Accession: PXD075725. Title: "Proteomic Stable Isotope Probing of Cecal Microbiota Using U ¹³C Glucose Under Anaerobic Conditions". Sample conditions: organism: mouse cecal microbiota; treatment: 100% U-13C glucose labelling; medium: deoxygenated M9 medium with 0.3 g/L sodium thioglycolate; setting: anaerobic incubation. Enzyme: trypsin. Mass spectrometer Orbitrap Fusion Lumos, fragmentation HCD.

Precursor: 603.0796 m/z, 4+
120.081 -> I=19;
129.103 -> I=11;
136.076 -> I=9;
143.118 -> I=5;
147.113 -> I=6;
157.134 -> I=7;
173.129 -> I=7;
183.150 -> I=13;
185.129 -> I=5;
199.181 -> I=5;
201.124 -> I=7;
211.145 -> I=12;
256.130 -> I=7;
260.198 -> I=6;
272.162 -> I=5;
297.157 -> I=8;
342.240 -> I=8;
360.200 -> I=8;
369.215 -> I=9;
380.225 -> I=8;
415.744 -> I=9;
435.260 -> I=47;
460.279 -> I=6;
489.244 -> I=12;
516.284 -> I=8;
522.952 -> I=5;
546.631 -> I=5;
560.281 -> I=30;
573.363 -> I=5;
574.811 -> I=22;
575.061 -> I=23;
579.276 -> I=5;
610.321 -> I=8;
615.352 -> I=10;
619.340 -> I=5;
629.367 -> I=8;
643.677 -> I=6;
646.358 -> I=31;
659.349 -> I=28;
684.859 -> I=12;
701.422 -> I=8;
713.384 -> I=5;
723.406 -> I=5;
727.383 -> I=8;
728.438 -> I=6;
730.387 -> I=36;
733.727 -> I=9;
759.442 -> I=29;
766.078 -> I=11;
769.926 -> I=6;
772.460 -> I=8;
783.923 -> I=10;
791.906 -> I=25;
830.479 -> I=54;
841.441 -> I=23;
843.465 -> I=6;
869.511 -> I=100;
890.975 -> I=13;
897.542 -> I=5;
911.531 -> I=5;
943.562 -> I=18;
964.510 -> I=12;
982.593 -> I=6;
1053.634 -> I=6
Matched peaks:
120.08 immonium F
183.15 a2+
211.15 b2+
256.13 internal PSA
272.16 internal SAL
360.20 y3+
369.22 b4+
489.24 y4+
516.28 internal PSALF
522.95 b14+++
560.28 y5+
574.81 y21++++
575.06 y21++++ iso1
615.35 internal PSALFV
619.34 y11++
629.37 b6+
659.35 y6+
684.86 y12++
728.44 b7+
730.39 y7+
733.73 y20+++
766.08 y21+++
783.92 b14++
791.91 y14++
841.44 y15++
843.47 y8+
890.98 y16++
964.51 y17++
Candidate: LPSALFVVDVMKEHIAVAEANR (99%)
PTMs: none; Monoisotopic mass: 2408.2886 Da; Error: +0.3 ppm; Intensity explained: 45%; Bonds covered: 15 of 21; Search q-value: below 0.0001; Precursor neutral mass: 2408.289 Da; Order not shown by the fragments: S3-A4, D9-V10, K12-H14, A20-R22